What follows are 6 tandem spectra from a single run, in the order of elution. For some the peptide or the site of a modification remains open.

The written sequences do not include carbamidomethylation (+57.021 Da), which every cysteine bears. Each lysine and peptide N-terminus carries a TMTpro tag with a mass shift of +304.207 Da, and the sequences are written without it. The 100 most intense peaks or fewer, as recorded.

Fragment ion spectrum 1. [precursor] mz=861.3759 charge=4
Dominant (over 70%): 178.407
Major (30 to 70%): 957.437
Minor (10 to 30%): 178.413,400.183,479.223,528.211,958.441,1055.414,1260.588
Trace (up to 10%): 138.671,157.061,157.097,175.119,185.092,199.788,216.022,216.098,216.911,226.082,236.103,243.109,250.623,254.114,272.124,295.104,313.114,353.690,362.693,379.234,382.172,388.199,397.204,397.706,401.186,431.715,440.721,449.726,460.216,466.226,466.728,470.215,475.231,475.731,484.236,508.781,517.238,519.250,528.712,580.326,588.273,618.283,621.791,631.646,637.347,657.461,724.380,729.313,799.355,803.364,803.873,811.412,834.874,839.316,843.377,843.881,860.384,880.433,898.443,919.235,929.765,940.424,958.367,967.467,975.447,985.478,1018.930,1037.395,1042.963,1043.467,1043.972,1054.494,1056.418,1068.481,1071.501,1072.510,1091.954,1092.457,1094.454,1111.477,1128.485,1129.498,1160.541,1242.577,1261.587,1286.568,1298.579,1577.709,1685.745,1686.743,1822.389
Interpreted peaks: 175.12 [y1], 243.11 [QGG internal], 254.11 [PSS-H2O internal], 272.12 [PSS internal], 400.18 [PSSQ internal], 401.19 [PSSQ internal isotope], 460.22 [y4-H3PO4], 479.22 [y10-H3PO4++], 517.24 [y5-H3PO4], 528.21 [y10++], 528.71 [y10++ isotope], 580.33 [b3], 588.27 [y6-H3PO4], 637.35 [b4], 724.38 [b5], 803.36 [y8-H3PO4], 811.41 [b6], 843.38 [y18-H3PO4++], 843.88 [y18-H3PO4++ isotope], 880.43 [b7-H2O], 898.44 [b7], 957.44 [y10-H3PO4], 958.37 [y9], 958.44 [y10-H3PO4 isotope], 967.47 [b8-H2O], 985.48 [b8], 1042.96 [y22-H3PO4++], 1043.47 [y22-H3PO4++ isotope], 1043.97 [y22-H3PO4++ 2nd isotope], 1054.49 [b9-H2O], 1055.41 [y10], 1056.42 [y10 isotope], 1072.51 [b9], 1091.95 [y22++], 1092.46 [y22++ isotope], 1242.58 [b11-H2O], 1260.59 [b11], 1261.59 [b11 isotope], 1286.57 [y14-H3PO4], 1685.75 [y18-H3PO4], 1686.74 [y18-H3PO4 isotope]
Sequence: TSSGSSSSSSTPSSQPSSQGGSQPGSQAGS(ph)SER, 55%; else TSSGSSSSSSTPSSQPSSQGGSQPGSQAGSS(ph)ER, 40%
Protein match: TRAF2 and NCK-interacting protein kinase (TNIK, Q9UKE5)

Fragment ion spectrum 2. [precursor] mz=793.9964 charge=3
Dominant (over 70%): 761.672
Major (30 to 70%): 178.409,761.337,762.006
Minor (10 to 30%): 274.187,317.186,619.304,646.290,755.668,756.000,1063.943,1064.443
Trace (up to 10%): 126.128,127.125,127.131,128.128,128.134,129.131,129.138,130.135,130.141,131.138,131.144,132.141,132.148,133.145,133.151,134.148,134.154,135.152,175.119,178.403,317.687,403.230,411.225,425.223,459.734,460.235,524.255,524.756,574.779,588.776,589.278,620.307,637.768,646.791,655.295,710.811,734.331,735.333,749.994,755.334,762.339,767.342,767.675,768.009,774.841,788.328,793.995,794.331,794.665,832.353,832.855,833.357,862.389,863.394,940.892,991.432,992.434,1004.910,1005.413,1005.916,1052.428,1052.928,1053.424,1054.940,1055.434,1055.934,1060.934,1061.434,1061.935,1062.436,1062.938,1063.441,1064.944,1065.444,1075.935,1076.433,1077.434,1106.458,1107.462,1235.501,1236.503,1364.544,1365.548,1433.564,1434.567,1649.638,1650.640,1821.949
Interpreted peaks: 126.13 [reporter ion], 127.13 [reporter ion], 127.13 [reporter ion], 128.13 [reporter ion], 128.13 [reporter ion], 129.13 [reporter ion], 129.14 [reporter ion], 130.14 [reporter ion], 130.14 [reporter ion], 131.14 [reporter ion], 131.14 [reporter ion], 132.14 [reporter ion], 132.15 [reporter ion], 133.15 [reporter ion], 133.15 [reporter ion], 134.15 [reporter ion], 134.15 [reporter ion], 135.15 [reporter ion], 175.12 [y1], 274.19 [y2], 317.19 [b3++], 317.69 [b3++ isotope], 403.23 [y3], 425.22 [b5++], 459.73 [b6-H3PO4++], 460.24 [b6-H3PO4++ isotope], 524.26 [b7-H3PO4++], 524.76 [b7-H3PO4++ isotope], 588.78 [b8-H3PO4++], 589.28 [b8-H3PO4++ isotope], 619.30 [y5], 620.31 [y5 isotope], 637.77 [b8++], 646.29 [b9-H3PO4++], 646.79 [b9-H3PO4++ isotope], 710.81 [b10-H3PO4++], 734.33 [y6], 735.33 [y6 isotope], 761.34 [precursor-H3PO4+++], 761.67 [precursor-H3PO4+++ isotope], 762.01 [precursor-H3PO4+++ 2nd isotope], 762.34 [precursor-H3PO4+++ 3rd isotope], 774.84 [b11-H3PO4++], 794.00 [precursor+++], 794.33 [precursor+++ isotope], 794.67 [precursor+++ 2nd isotope], 832.35 [b12-H3PO4++], 832.86 [b12-H3PO4++ isotope], 833.36 [b12-H3PO4++ 2nd isotope], 862.39 [y7], 863.39 [y7 isotope], 991.43 [y8], 992.43 [y8 isotope], 1004.91 [b15-H3PO4++], 1005.41 [b15-H3PO4++ isotope], 1005.92 [b15-H3PO4++ 2nd isotope], 1106.46 [y9], 1107.46 [y9 isotope], 1235.50 [y10], 1236.50 [y10 isotope], 1364.54 [y11], 1365.55 [y11 isotope], 1433.56 [y12-H3PO4], 1434.57 [y12-H3PO4 isotope], 1649.64 [y14-H3PO4], 1650.64 [y14-H3PO4 isotope]
Sequence: RGDSES(ph)EEDEQDSEEVR, 99%
PTMs: phosphorylation on S6
Precursor error: +0.1 ppm
Cleavages seen: 12 of 16
Protein match: Splicing factor C9orf78 (C9orf78, Q9NZ63)

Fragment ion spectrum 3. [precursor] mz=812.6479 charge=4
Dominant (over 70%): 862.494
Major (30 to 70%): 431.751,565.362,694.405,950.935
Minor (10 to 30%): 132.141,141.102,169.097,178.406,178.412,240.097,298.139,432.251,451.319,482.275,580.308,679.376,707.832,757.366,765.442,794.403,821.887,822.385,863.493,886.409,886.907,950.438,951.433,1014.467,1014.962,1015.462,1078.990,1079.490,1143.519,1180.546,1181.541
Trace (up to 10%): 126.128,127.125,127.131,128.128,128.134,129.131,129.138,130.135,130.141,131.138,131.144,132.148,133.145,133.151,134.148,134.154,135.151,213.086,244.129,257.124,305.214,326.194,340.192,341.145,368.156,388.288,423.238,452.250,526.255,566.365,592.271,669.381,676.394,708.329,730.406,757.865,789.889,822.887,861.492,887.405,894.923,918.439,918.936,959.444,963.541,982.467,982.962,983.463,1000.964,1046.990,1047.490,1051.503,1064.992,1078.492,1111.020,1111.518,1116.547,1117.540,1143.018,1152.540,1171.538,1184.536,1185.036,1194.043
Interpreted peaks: 126.13 [reporter ion], 127.13 [reporter ion], 127.13 [reporter ion], 128.13 [reporter ion], 128.13 [reporter ion], 129.13 [reporter ion], 129.14 [reporter ion], 130.14 [reporter ion], 130.14 [reporter ion], 131.14 [reporter ion], 131.14 [reporter ion], 132.14 [reporter ion], 132.15 [reporter ion], 133.15 [reporter ion], 133.15 [reporter ion], 134.15 [reporter ion], 134.15 [reporter ion], 135.15 [reporter ion], 141.10 [PA-CO internal], 169.10 [PA internal], 257.12 [QQ internal], 298.14 [PAE internal], 305.21 [tag ion], 423.24 [y5-NH3++], 431.75 [y5++], 432.25 [y5++ isotope], 451.32 [y1], 452.25 [b1], 482.28 [y6++], 565.36 [y2], 566.37 [y2 isotope], 580.31 [b2], 592.27 [PHVEE internal], 676.39 [y3-H2O], 679.38 [b3], 694.41 [y3], 707.83 [b9++], 708.33 [b9++ isotope], 730.41 [b4-CH4SO], 757.37 [b10++], 757.87 [b10++ isotope], 765.44 [y4], 794.40 [b4], 821.89 [b11++], 822.39 [b11++ isotope], 822.89 [b11++ 2nd isotope], 862.49 [y5], 863.49 [y5 isotope], 886.41 [b12++], 886.91 [b12++ isotope], 887.41 [b12++ 2nd isotope], 950.44 [b13++], 950.94 [b13++ isotope], 951.43 [b13++ 2nd isotope], 963.54 [y6], 1014.47 [b14++], 1014.96 [b14++ isotope], 1015.46 [b14++ 2nd isotope], 1051.50 [b6], 1078.99 [b15++], 1079.49 [b15++ isotope], 1116.55 [b7-CH4SO], 1143.02 [b16++], 1143.52 [b16++ isotope], 1180.55 [b7], 1181.54 [b7 isotope], 1184.54 [b17-H2O++], 1185.04 [b17-H2O++ isotope]
Sequence: M(ox)QVDQEEPHVEEQQQ(deam)QTPAENK, 35%; else M(ox)QVDQEEPHVEEQQ(deam)QQTPAENK, 30%; else M(ox)QVDQEEPHVEEQQQQ(deam)TPAENK, 20%; else M(ox)QVDQEEPHVEEQ(deam)QQQTPAENK, 15%
Protein match: Heat shock 70 kDa protein 4 (HSPA4, P34932)

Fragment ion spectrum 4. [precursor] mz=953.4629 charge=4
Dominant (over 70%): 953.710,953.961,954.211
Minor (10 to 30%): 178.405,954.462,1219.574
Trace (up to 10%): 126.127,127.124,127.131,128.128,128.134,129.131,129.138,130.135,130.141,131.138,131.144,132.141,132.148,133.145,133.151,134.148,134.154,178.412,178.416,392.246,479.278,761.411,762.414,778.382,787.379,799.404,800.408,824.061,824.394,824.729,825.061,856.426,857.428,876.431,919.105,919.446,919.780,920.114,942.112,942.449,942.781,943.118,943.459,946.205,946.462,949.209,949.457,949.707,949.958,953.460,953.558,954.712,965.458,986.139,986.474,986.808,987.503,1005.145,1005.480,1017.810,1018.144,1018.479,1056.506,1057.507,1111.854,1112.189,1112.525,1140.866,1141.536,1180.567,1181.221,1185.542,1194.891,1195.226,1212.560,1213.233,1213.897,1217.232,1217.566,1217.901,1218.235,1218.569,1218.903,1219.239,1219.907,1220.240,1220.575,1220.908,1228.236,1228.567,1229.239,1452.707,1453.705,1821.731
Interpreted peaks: 126.13 [reporter ion], 127.12 [reporter ion], 127.13 [reporter ion], 128.13 [reporter ion], 128.13 [reporter ion], 129.13 [reporter ion], 129.14 [reporter ion], 130.14 [reporter ion], 130.14 [reporter ion], 131.14 [reporter ion], 131.14 [reporter ion], 132.14 [reporter ion], 132.15 [reporter ion], 133.15 [reporter ion], 133.15 [reporter ion], 134.15 [reporter ion], 134.15 [reporter ion], 392.25 [b1], 479.28 [b2], 761.41 [b5], 762.41 [b5 isotope], 799.40 [y8], 800.41 [y8 isotope], 824.06 [y25+++], 824.39 [y25+++ isotope], 824.73 [y25+++ 2nd isotope], 825.06 [y25+++ 3rd isotope], 856.43 [y9], 857.43 [y9 isotope], 942.11 [y29+++], 942.45 [y29+++ isotope], 942.78 [y29+++ 2nd isotope], 943.12 [y29+++ 3rd isotope], 949.21 [precursor-NH3++++], 949.46 [precursor-NH3++++ isotope], 949.71 [precursor-NH3++++ 2nd isotope], 949.96 [precursor-NH3++++ 3rd isotope], 953.46 [precursor++++], 987.50 [b7], 1056.51 [y11], 1057.51 [y11 isotope], 1185.54 [y12], 1452.71 [y15], 1453.71 [y15 isotope]
Sequence: SSPGQPEAGPEGAQERPSQAAPAVEAEGPGSSQAPR with a sodium ion in place of a proton (+21.982 Da); the site is not settled, 40%

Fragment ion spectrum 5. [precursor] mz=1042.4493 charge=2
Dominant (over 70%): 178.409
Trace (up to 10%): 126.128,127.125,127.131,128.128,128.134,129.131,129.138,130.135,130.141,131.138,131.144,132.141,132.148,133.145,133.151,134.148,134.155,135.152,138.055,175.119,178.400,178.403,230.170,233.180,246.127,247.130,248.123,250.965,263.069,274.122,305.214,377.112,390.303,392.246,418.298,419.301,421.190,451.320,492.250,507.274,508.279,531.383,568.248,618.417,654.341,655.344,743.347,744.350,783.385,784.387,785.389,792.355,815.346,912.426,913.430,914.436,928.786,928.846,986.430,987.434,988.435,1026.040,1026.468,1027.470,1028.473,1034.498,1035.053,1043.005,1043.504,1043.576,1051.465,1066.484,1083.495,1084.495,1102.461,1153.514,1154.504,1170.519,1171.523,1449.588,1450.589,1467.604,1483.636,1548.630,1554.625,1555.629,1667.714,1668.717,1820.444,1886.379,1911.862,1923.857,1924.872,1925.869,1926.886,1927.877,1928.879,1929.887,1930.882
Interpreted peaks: 126.13 [reporter ion], 127.13 [reporter ion], 127.13 [reporter ion], 128.13 [reporter ion], 128.13 [reporter ion], 129.13 [reporter ion], 129.14 [reporter ion], 130.14 [reporter ion], 130.14 [reporter ion], 131.14 [reporter ion], 131.14 [reporter ion], 132.14 [reporter ion], 132.15 [reporter ion], 133.15 [reporter ion], 133.15 [reporter ion], 134.15 [reporter ion], 134.16 [reporter ion], 135.15 [reporter ion], 305.21 [tag ion], 392.25 [b1], 421.19 [y3-H2O], 507.27 [b2], 508.28 [b2 isotope], 654.34 [b3], 655.34 [b3 isotope], 783.39 [b4], 784.39 [b4 isotope], 785.39 [b4 2nd isotope], 912.43 [b5], 913.43 [b5 isotope], 914.44 [b5 2nd isotope], 1026.47 [b6], 1027.47 [b6 isotope], 1028.47 [b6 2nd isotope], 1083.50 [b7], 1084.50 [b7 isotope], 1170.52 [b8], 1171.52 [b8 isotope]
Sequence: SDFEENGSM(ox)DNVCLF, 90%
PTMs: oxidation on M9
Precursor error: +0.3 ppm
Cleavages seen: 8 of 14
Protein match: V-type proton ATPase subunit B, brain isoform (ATP6V1B2, P21281)

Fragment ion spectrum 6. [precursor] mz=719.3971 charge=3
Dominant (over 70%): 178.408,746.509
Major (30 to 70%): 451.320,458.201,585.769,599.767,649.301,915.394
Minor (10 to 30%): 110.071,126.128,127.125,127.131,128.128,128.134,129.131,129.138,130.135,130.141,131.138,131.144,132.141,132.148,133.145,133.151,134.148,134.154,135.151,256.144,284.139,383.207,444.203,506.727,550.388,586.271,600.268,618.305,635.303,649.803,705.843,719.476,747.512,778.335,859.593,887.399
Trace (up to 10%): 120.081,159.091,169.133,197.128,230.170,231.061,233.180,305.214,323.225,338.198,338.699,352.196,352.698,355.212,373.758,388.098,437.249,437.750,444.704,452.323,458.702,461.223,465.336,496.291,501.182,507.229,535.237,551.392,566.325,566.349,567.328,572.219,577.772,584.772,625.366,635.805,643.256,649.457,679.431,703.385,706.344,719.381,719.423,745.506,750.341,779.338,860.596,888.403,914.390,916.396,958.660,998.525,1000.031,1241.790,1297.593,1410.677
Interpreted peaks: 110.07 [imm. H], 126.13 [reporter ion], 127.13 [reporter ion], 127.13 [reporter ion], 128.13 [reporter ion], 128.13 [reporter ion], 129.13 [reporter ion], 129.14 [reporter ion], 130.14 [reporter ion], 130.14 [reporter ion], 131.14 [reporter ion], 131.14 [reporter ion], 132.14 [reporter ion], 132.15 [reporter ion], 133.15 [reporter ion], 133.15 [reporter ion], 134.15 [reporter ion], 134.15 [reporter ion], 135.15 [reporter ion], 159.09 [imm. W], 169.13 [PV-CO internal], 197.13 [PV internal], 231.06 [DD internal], 256.14 [PW-CO internal], 284.14 [PW internal], 305.21 [tag ion], 373.76 [y4++], 383.21 [PWV internal], 451.32 [y1], 452.32 [y1 isotope], 458.20 [b5++], 458.70 [b5++ isotope], 496.29 [PWVL internal], 506.73 [b6++], 507.23 [b6++ isotope], 550.39 [y2], 551.39 [y2 isotope], 599.77 [b7++], 600.27 [b7++ isotope], 618.31 [b3], 649.30 [b8++], 649.46 [y3], 649.80 [b8++ isotope], 705.84 [b9++], 706.34 [b9++ isotope], 746.51 [y4], 747.51 [y4 isotope], 750.34 [a4], 778.34 [b4], 779.34 [b4 isotope], 859.59 [y5], 860.60 [y5 isotope], 887.40 [a5], 888.40 [a5 isotope], 915.39 [b5], 916.40 [b5 isotope], 958.66 [y6], 1241.79 [y8], 1297.59 [b8], 1410.68 [b9]
Sequence: T(-h2o)DDCHPWVLPVVK, 30%; else TD(-h2o)DCHPWVLPVVK, 30%; else TDD(-h2o)CHPWVLPVVK, 30%
Protein match: Aspartate aminotransferase, cytoplasmic (GOT1, P17174)

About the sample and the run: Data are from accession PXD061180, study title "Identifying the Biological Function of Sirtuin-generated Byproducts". This one is from Homo sapiens. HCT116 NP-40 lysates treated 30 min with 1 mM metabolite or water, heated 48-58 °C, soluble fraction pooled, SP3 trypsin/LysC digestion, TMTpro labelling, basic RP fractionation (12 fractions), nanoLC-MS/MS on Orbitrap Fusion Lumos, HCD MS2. Sample details: strain: HCT116; material: cell lysate; extract: soluble fraction after 48-58 °C heat gradient; multiplexed treatments: water control, O-acetyl-ADP-ribose, ADP-ribose, nicotinamide, NAD, AMP (1 mM each). Proteolysis was carried out with trypsin. Spectra were acquired by HCD fragmentation; the instrument was Orbitrap Fusion Lumos.